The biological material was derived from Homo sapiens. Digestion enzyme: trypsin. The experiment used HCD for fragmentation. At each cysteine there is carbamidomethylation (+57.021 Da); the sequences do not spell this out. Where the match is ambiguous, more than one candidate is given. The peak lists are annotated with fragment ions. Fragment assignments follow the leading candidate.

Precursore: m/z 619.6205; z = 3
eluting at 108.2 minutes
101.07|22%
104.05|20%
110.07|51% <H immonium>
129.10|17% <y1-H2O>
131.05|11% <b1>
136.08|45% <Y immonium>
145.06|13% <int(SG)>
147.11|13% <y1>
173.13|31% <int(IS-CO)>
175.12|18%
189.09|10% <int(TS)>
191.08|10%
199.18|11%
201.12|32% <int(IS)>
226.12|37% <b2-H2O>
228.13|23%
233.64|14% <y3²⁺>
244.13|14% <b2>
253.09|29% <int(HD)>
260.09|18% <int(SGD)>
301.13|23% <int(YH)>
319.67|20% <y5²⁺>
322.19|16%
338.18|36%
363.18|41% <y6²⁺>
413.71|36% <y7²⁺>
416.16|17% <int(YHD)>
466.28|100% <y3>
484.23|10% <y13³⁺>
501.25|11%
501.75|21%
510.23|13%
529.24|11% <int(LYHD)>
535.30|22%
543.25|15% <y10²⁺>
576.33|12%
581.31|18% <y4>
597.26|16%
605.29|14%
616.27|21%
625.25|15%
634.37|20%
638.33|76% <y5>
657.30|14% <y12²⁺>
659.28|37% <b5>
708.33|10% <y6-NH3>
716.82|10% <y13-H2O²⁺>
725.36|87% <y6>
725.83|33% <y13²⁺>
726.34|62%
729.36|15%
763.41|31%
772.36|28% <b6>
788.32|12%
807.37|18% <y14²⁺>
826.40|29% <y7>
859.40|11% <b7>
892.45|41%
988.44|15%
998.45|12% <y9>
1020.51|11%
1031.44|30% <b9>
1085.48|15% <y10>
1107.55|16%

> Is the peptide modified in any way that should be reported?
Yes, namely carbamylation on the N-terminus.

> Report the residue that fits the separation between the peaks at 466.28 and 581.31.
The spacing of 115.03 matches aspartate (D), whose residue mass is 115.03.

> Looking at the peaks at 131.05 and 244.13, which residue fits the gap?
Delta = 113.08; match: leucine or isoleucine (L/I) (residue mass 113.08).

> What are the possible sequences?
{"(+43.01)-SLYHDISGDTSGDYRK": "very high"}